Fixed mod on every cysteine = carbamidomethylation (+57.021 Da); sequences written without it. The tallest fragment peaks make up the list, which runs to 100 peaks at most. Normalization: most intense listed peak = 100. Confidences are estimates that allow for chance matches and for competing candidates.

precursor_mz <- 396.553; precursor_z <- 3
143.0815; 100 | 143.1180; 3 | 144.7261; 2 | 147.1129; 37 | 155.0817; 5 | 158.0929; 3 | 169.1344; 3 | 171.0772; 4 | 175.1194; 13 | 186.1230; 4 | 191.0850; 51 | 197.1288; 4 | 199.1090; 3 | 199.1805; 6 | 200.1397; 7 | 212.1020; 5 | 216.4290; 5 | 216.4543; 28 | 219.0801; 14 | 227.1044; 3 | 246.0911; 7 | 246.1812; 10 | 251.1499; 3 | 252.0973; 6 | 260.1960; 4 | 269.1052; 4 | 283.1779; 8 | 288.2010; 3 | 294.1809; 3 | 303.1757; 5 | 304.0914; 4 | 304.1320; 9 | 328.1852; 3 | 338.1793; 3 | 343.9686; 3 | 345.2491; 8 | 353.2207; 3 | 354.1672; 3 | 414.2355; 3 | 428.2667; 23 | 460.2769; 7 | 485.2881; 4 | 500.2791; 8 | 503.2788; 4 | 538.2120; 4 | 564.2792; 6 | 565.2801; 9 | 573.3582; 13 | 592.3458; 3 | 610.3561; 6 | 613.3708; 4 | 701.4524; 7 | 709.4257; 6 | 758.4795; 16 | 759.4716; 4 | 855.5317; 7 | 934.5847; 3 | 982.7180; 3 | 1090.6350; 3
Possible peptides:
1. SMNPGKLDVVK | 99%
PTMs: none
Elemental formula: C51H90N14O16S
Calculated mass: 1186.6380 Da
Bond coverage: 9 of 10
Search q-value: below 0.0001
Precursor neutral mass: 1186.637 Da
Residues the ladder does not order: S1-M2
Ion assignments: y1 147.1129 | a2 191.0850 | b2 219.0801 | y2 246.1812 | int PGK 283.1779 | int LDV 328.1852 | y3 345.2491 | int GKLD 414.2355 | y8²⁺ 428.2667 | y4 460.2769 | y9²⁺ 485.2881 | y5 573.3582 | int PGKLDV 610.3561 | y6 701.4524 | y7 758.4795 | y8 855.5317

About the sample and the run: The specimen is from Bos taurus. Recorded for this sample: material: anterior pituitary; time: 21 weeks of age. Cleaved with trypsin. Fragmentation by HCD; spectra measured on Q Exactive HF.